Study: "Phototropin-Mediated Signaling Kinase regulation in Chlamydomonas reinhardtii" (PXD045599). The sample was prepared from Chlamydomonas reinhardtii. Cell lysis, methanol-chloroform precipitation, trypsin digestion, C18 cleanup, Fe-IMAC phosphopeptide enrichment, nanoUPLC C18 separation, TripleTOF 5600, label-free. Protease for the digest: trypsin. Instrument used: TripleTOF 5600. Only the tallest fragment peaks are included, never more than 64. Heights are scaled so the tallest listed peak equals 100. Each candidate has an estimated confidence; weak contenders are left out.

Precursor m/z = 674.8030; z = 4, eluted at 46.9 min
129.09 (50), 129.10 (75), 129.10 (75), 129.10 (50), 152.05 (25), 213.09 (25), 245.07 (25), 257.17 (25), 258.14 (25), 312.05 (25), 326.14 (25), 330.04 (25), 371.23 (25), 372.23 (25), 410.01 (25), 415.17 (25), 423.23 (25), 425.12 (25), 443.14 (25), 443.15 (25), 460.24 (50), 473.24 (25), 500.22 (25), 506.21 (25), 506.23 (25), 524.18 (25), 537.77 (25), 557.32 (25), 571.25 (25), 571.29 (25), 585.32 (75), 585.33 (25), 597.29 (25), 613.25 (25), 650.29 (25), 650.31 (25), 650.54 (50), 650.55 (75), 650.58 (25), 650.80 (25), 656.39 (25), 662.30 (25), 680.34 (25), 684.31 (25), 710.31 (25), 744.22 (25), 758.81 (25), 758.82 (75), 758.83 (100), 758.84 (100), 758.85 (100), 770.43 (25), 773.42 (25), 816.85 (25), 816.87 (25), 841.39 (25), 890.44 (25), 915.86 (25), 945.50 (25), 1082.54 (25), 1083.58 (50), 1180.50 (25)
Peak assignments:
| m/z | ion |
|---|---|
| 773.42 | y8 |
| 473.24 | y10++ |
| 537.77 | y11++ |
| 710.31 | y14++ |
| 758.83 | y15++ |
| 506.23 | y15+++ |
| 371.23 | b3 |
| 585.32 | b5 |
| 1180.50 | b10 |
| 129.10 | y1-H2O |
| 571.29 | y6-NH3 |
| 1082.54 | b10-H3PO4 |
| 650.29 | parent-H3PO4++++ |
| 650.54 | parent-H3PO4++++ 13C |
Shortlist:
1. IKEVDALS(+79.97)EDPDDDEGDGKQAGGQK - probable
Calculated mass: 2695.1498 Da; Share of listed intensity explained: 24%; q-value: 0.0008; Protein's organism: Chlamydomonas reinhardtii; Observed mass: 2695.183 Da